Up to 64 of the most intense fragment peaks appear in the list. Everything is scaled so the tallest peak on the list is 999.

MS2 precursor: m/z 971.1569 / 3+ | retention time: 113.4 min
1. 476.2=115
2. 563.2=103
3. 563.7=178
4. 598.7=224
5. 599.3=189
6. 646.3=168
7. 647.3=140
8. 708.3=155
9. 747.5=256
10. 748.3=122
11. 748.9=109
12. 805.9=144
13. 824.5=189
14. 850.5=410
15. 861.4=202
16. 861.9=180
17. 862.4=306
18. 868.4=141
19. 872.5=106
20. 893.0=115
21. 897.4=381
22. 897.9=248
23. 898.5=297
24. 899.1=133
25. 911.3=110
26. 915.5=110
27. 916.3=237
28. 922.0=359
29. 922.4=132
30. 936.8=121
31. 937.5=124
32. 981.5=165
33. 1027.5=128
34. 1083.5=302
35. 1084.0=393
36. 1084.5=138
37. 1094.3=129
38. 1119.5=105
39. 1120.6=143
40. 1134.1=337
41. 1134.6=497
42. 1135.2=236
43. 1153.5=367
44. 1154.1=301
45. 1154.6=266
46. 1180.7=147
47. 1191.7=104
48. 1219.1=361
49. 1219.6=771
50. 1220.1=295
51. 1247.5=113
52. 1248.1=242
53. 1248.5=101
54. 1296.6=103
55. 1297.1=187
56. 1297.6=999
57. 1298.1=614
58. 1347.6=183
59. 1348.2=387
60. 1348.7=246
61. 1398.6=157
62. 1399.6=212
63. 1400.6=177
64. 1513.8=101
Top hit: [+304.2071]-SC[+57.0215]GVC[+57.0215]GEAASDPLLAC[+57.0215]VLTGLGVTSL (prob. 90%)
Precursor mass error: +0.9 ppm | Species: Streptomyces formicae | Specificity: one end was not made by the enzyme | Order not shown by the fragments: S1-V4, G6-D11, P12-L14, C16-L18, G20-L21, S25-L26
Identified fragments: 476.2 is y5; 646.3 is y7; 747.5 is y8; 1119.5 is y11; 1513.8 is y15; 708.3 is b4; 868.4 is b5; 1398.6 is b11; 861.4 is b14 2+; 897.4 is b15 2+; 1083.5 is b18 2+; 1219.1 is b21 2+; 1247.5 is b22 2+; 1297.1 is b23 2+; 1347.6 is b24 2+; 850.5 is b5-H2O; 748.3 is y8 isotope

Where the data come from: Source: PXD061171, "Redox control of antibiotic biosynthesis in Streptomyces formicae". The sample was prepared from Streptomyces formicae. Proteolytic enzyme: trypsin. MS2 spectra: CID, acquired on Orbitrap Eclipse. Fragments were measured at unit resolution, so match them within 0.5 m/z.